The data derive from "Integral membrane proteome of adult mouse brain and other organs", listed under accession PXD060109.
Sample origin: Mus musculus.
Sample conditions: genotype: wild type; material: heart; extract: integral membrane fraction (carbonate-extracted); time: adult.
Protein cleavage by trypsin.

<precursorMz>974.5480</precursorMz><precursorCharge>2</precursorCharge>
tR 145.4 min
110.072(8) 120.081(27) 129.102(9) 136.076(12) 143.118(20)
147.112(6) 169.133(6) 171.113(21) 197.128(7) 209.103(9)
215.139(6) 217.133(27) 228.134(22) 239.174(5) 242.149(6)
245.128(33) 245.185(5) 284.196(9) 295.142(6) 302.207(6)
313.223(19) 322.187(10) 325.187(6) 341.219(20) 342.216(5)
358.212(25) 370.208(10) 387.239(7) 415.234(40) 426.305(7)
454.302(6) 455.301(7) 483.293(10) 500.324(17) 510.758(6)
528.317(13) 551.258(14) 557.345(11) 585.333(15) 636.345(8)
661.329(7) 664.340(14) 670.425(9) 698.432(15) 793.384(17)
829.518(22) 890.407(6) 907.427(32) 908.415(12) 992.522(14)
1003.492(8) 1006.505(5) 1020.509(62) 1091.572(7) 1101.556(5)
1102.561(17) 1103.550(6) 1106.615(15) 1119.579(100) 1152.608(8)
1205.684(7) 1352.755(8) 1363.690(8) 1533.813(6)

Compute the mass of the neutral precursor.
1947.081 Da. Working: subtract the proton mass 1.00728 from the m/z, then multiply by 2.

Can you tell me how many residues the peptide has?
It has 18 residues.

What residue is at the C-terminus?
Leucine or isoleucine (L/I)

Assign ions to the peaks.
m/z 110.072: imm. H
m/z 120.081: imm. F
m/z 143.118: internal LG-CO
m/z 169.133: internal VP-CO
m/z 171.113: internal LG
m/z 197.128: internal VP
m/z 209.103: b(2)
m/z 217.133: internal PF-CO
m/z 228.134: internal LN
m/z 245.128: internal PF
m/z 245.185: y(2)
m/z 284.196: y(3)-H2O
m/z 302.207: y(3)
m/z 322.187: b(3)
m/z 341.219: internal LGIG
m/z 358.212: internal PFL
m/z 415.234: internal PFLG
m/z 510.758: b(9)(2+)
m/z 528.317: internal PFLGI
m/z 551.258: b(5)
m/z 636.345: a(6)
m/z 664.340: b(6)
m/z 793.384: b(7)
m/z 829.518: y(8)
m/z 890.407: b(8)-NH3
m/z 907.427: b(8)
m/z 1003.492: b(9)-NH3
m/z 1020.509: b(9)
m/z 1102.561: b(10)-NH3
m/z 1119.579: b(10)
m/z 1363.690: b(12)
m/z 1533.813: b(14)

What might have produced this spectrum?
AHLNDLENIVPFLGIGLL (firm, 99%)

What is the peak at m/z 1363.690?
m/z 1363.690 represents b(12), namely the first 12 residues (AHLNDLENIVPF), charge 1+.

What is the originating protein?
Microsomal glutathione S-transferase 1 (Mgst1, Q91VS7), residues 75 to 92.